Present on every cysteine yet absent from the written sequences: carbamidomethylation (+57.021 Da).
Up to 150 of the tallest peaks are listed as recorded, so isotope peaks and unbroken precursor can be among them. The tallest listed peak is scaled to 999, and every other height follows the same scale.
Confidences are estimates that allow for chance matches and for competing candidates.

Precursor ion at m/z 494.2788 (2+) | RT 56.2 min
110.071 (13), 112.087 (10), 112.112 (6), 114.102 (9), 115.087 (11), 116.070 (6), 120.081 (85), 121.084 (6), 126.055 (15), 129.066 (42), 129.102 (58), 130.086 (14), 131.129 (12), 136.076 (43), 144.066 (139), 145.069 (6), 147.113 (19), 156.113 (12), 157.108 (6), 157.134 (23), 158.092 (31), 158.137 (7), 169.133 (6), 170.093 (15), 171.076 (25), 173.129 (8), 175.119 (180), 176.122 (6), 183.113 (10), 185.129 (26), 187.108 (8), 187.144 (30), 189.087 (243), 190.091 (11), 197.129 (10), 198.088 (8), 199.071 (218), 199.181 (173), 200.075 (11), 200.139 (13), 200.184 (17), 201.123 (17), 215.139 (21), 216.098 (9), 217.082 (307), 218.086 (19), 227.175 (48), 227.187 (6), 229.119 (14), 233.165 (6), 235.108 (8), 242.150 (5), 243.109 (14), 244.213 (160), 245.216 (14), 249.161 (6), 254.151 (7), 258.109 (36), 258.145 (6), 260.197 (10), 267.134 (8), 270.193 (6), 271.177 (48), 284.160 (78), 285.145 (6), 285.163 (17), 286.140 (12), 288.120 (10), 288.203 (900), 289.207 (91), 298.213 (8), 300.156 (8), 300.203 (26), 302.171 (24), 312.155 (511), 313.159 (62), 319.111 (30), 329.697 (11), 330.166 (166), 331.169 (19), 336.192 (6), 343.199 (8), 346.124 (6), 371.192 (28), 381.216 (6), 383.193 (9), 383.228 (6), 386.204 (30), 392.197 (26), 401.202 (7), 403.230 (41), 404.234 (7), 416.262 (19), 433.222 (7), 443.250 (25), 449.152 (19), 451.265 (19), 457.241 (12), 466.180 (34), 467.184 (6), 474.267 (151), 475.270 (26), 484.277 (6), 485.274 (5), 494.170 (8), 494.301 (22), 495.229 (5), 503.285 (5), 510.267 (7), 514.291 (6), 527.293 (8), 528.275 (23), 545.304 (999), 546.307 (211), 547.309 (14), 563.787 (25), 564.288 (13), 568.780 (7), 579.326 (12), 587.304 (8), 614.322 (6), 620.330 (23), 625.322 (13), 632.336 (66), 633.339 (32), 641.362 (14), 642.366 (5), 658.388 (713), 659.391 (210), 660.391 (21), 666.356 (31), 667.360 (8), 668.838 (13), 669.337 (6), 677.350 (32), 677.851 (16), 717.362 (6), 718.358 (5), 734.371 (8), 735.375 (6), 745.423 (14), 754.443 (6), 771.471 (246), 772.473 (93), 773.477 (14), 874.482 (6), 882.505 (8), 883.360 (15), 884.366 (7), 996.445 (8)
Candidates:
1. DTLIAADLR [0.99]
Mods: none
Intensity explained: 79%
Protein's organism: Entamoeba histolytica
Observed mass: 986.543 Da
Order taken from the database: D1-T2
Peak labels: y1 at 175.12, y2 at 288.20, y3 at 403.23, y4 at 474.27, y5 at 545.30, y6 at 658.39, y6^2 at 329.70, y7 at 771.47, b2 at 217.08, b3 at 330.17, b4 at 443.25, b5 at 514.29, y1-H2O at 157.11, y1-NH3 at 158.09, y2-H2O at 270.19, y2-NH3 at 271.18, y3-NH3 at 386.20, y4-NH3 at 457.24, y5-H2O at 527.29, y5-NH3 at 528.28, y6-NH3 at 641.36, y7-NH3 at 754.44, b2-H2O at 199.07, b3-H2O at 312.16, a2 at 189.09, a3 at 302.17, prec-H2O^2 at 485.27, int. IA-CO at 157.13, int. IA at 185.13, int. TL-CO at 187.14, int. TL-H2O at 197.13, int. LI-CO at 199.18, int. DL-CO at 201.12, int. TL at 215.14, int. LI at 227.18, int. DL at 229.12, int. AAD at 258.11, int. LIA at 298.21, int. ADL at 300.16, int. IAAD at 371.19, immonium R-NH3 at 112.09, int. IA-CO+i at 158.14, y1+i at 176.12, a2+i at 190.09, b2-H2O+i at 200.08, int. LI-CO+i at 200.18, b2+i at 218.09, y2+i at 289.21, b3-H2O+i at 313.16, b3+i at 331.17, y3+i at 404.23, y4+i at 475.27, y5+i at 546.31, y5+2i at 547.31, y6-NH3+i at 642.37, y6+i at 659.39, y6+2i at 660.39, y7+i at 772.47, y7+2i at 773.48
Probable co-eluting peptide: LKDTEFLSEQLR, 3+, precursor 493.60. Ions: y3 at 416.26, b5 at 587.30, y5 at 632.34, b6 at 734.37, y6 at 745.42

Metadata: The sample was sourced from Entamoeba histolytica HM-1:IMSS. Enzyme: trypsin. The mass spectrometer was Orbitrap Fusion Lumos.